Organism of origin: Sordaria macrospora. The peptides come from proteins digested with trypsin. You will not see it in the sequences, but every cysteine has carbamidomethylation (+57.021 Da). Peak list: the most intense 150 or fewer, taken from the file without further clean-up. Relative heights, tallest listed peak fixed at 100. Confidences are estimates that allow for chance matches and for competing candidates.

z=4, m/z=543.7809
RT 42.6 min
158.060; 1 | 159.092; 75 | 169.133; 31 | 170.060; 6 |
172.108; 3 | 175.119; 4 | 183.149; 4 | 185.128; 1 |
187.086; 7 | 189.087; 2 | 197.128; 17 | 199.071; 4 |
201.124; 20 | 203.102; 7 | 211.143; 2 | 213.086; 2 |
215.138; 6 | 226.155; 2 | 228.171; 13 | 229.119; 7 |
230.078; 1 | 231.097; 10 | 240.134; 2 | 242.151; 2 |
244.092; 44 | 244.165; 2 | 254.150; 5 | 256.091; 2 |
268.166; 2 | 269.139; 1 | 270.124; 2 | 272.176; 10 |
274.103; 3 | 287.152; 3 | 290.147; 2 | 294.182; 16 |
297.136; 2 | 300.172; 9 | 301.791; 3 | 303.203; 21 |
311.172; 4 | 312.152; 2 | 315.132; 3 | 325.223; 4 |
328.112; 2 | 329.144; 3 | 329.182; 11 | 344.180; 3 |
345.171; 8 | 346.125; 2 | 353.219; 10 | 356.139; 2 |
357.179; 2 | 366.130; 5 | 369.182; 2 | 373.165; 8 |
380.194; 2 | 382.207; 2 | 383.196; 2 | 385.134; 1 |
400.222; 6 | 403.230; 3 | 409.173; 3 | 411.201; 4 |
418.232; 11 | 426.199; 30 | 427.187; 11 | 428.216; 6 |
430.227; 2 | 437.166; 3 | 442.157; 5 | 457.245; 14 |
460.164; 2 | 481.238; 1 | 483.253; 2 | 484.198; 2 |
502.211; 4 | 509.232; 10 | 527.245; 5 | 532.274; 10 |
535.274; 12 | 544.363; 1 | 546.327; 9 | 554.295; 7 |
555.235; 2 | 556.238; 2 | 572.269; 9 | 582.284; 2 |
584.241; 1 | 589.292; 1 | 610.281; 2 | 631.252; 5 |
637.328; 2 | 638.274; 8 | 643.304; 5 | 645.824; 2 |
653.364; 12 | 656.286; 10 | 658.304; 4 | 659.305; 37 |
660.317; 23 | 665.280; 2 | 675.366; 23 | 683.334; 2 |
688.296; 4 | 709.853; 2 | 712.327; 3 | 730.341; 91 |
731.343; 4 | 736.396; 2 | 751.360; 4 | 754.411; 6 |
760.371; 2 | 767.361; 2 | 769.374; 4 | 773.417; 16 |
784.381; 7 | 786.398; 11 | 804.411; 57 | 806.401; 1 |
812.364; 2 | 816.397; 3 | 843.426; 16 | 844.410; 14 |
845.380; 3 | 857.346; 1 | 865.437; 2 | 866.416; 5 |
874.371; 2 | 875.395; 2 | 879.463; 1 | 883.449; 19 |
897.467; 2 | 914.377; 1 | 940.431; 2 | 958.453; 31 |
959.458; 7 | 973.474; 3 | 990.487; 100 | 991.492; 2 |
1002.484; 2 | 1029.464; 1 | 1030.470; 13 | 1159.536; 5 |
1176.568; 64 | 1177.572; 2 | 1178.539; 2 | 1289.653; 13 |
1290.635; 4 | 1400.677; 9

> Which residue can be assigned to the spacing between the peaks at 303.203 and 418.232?
The interval measures 115.029 and matches aspartate (D), residue mass 115.027.

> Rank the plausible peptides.
1. VKPVGGDTEIWWEEKDGVK (high)

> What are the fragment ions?
  990.487 y8
  159.092 imm W
  1176.568 y9
  804.411 y7
  426.199 PVGGD internal
  675.366 y6
  303.203 y3
  883.449 b9
  1289.653 y10
  228.171 b2
  653.364 b7
  329.182 y6-H2O++
  786.398 y7-H2O
  418.232 y4
  546.327 y5
  1400.677 y11-H2O
  400.222 y4-H2O
  754.411 b8
  866.416 b9-NH3
  1159.536 y9-NH3
  631.252 WWEE internal
  254.150 PVG internal
  527.245 PVGGDT internal
  311.172 PVGG internal
  325.223 b3
  502.211 WWE internal
  751.360 y12-H2O++
  329.144 VGGD internal
  274.103 GDT internal
  344.180 TEI internal
  484.198 WWE-H2O internal
  1177.572 y9 isotope
  991.492 y8 isotope
  760.371 y12++
  709.853 y11++
  256.091 GDT-H2O internal
  328.112 DTE-H2O internal
  736.396 b8-H2O
  865.437 b9-H2O
  211.143 b2-NH3
  346.125 DTE internal
  230.078 GGD internal
Probable co-eluting peptide: GADLASDYFK/2 at m/z 543.76, with b3 244.092, y2 294.182, b4 357.179, b5 428.216, y3 457.245, y4 572.269, y5 659.305, y6 730.341, y7 843.426, y8 958.453